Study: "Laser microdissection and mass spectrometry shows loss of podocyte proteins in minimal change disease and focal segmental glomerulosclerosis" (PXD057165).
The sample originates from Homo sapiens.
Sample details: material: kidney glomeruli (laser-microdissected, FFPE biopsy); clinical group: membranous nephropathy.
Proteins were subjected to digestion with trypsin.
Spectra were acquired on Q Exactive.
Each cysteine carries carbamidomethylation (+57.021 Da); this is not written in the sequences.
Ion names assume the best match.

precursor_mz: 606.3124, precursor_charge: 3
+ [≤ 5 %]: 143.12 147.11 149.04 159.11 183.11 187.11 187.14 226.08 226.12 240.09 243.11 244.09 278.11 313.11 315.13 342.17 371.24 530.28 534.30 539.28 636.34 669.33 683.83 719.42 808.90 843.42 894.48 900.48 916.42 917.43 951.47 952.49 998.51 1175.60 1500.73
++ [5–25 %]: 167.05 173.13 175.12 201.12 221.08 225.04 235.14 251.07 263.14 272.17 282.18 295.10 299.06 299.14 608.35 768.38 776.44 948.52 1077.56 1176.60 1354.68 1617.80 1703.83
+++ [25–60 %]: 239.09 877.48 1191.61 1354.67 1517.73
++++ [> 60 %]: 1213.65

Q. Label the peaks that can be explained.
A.
| m/z | ion |
|---|---|
| 175.12 | y1+ |
| 272.17 | y2+ |
| 371.24 | y3+ |
| 534.30 | y4+ |
| 719.42 | y6+ |
| 776.44 | y7+ |
| 877.48 | y8+ |
| 948.52 | y9+ |
| 1077.56 | y10+ |
| 539.28 | y10++ |
| 1191.61 | y11+ |
| 1354.68 | y12+ |
| 1517.73 | y13+ |
| 808.90 | y14++ |
| 1703.83 | y15+ |
| 201.12 | b2+ |
| 530.28 | y10-H2O++ |
| 843.42 | y15-H2O++ |
| 183.11 | b2-H2O+ |
| 282.18 | b3-H2O+ |
| 173.13 | a2+ |
| 159.11 | int(SV-CO) |
| 187.11 | int(SV) |
| 226.08 | int(NE-H2O) |
| 235.14 | int(VY-CO) |
| 244.09 | int(NE) |
| 263.14 | int(VY) |
| 278.11 | int(YN) |

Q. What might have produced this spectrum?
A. ISVYYNEATGGKYVPR (0.99)

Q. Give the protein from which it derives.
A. Tubulin beta chain (TUBB, P07437), residues 47 to 62.

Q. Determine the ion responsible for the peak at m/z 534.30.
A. m/z: 534.30 | Ion: y4+ | Description: the last 4 residues (YVPR), charge 1+